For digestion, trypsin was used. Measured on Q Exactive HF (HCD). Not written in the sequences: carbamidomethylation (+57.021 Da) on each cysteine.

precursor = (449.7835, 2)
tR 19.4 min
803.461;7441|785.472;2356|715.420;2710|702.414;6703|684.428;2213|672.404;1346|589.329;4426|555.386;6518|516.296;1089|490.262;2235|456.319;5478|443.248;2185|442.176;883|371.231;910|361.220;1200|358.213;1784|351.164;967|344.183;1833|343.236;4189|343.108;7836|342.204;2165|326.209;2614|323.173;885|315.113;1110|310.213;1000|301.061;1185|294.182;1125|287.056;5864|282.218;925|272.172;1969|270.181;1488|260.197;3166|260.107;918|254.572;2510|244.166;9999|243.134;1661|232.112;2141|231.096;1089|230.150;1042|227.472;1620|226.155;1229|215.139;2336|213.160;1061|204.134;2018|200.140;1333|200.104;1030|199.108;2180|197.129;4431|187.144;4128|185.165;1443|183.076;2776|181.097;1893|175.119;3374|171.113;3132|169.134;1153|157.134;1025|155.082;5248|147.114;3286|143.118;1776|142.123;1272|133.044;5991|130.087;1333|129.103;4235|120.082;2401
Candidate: LTELVVPK (0.95)
PTMs: none
Molecular formula: C42H75N9O12
Precursor mass error: -1.2 ppm
Share of listed intensity explained: 33%
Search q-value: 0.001
Residues whose order the peaks leave open: L4-V5
Assigned peaks:
y1-H2O	129.103
y1-NH3	130.087
y1	147.114
a2	187.144
b2-H2O	197.129
b2	215.139
y2-H2O	226.155
y2	244.166
y3-NH3	326.209
int(ELV)	342.204
y3	343.236
b3	344.183
int(TELV)	443.248
y5	555.386
y6	684.428
y7	785.472